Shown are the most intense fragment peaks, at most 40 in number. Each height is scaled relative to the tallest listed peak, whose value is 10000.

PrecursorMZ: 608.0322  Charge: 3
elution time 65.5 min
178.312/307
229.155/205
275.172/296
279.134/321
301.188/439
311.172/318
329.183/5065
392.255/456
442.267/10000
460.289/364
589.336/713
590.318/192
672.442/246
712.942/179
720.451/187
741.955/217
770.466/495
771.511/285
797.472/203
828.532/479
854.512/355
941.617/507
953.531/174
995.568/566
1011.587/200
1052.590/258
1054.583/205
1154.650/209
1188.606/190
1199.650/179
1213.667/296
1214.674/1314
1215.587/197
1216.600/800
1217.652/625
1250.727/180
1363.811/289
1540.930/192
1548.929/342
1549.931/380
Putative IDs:
#1 KEKGIVVGIKLDQGGAPL (confidence 99%)
PTMs: none | Elemental formula: C82H144N22O24 | Calculated mass: 1821.0724 Da | Precursor mass error: +1.3 ppm | Share of listed intensity explained: 21% | Cleavages seen: 11 of 17 | Taxon: Homo sapiens | Observed mass: 1821.075 Da | Order not fixed by the main ion series: K1-E2, K3-G4, K10-G14
Matched peaks: 229.155 -> y2 +PL; 1011.587 -> y10; 995.568 -> z10; 1052.590 -> z11 +G; 1250.727 -> z13 +VV; 1363.811 -> z14 +I; 1548.929 -> z16 +KG; 797.472 -> b16^2; 275.172 -> c2 +KE; 460.289 -> c4 +KG; 672.442 -> c6 +IV; 771.511 -> c7 +V; 828.532 -> c8 +G; 941.617 -> c9 +I; 741.955 -> c14^2; 770.466 -> c15^2 +G; 854.512 -> c17^2 +AP; 1549.931 -> z16+H

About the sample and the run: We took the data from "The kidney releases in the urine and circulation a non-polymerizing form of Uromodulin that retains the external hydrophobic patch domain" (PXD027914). Derived from Homo sapiens. Experimental condition: method: Orbitrap Fusion Lumos, chymotrypsin digest, EThcD. The protease here was chymotrypsin. The data were collected using EThcD fragmentation.